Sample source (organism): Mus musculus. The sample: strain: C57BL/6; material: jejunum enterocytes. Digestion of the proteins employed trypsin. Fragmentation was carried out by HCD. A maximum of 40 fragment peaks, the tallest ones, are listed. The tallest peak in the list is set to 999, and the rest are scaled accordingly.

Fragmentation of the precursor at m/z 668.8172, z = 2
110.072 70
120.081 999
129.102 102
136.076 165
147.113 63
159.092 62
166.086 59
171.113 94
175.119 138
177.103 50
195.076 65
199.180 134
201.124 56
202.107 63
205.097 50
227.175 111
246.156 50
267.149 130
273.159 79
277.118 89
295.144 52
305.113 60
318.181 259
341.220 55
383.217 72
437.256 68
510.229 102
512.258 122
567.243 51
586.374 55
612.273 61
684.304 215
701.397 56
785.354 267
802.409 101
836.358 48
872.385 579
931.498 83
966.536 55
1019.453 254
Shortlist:
* LGFFSTGDEHAR	0.99
Theoretical neutral mass: 1335.6208 Da
Error: -0.7 ppm
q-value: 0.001
Observed mass: 1335.620 Da
Peptide ends: one end was not made by the enzyme
Peaks accounted for:
m/z 120.081: F immonium
m/z 872.385: y8
m/z 785.354: y7
m/z 318.181: b3
m/z 1019.453: y9
m/z 684.304: y6
m/z 175.119: y1
m/z 267.149: internal-FF-CO
m/z 512.258: y4
m/z 510.229: y9²⁺
m/z 171.113: b2
m/z 383.217: y3
m/z 110.072: H immonium
m/z 612.273: y11²⁺
m/z 295.144: internal-FF
m/z 177.103: internal-GF-CO
m/z 246.156: y2
m/z 205.097: internal-GF